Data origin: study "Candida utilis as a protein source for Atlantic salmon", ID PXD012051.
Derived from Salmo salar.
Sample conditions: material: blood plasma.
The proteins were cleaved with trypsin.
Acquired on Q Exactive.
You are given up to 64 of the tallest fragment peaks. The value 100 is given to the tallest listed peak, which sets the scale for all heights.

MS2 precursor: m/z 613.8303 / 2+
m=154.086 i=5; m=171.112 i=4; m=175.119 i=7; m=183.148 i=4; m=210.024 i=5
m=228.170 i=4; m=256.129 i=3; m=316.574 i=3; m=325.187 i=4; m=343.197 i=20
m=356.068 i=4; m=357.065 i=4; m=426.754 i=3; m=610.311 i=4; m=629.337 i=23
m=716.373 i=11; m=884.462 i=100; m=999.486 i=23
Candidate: KVDPASPPYPR
Estimated confidence: 0.99
Monoisotopic mass: 1225.6455 Da | Explained intensity: 84% | Cleavages seen: 5 of 10 | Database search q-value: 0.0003 | Precursor neutral mass: 1225.646 Da
Explained peaks: 175.119 y1 | 228.170 b2 | 256.129 int. PAS | 325.187 b3-H2O | 343.197 b3 | 629.337 y5 | 716.373 y6 | 884.462 y8 | 999.486 y9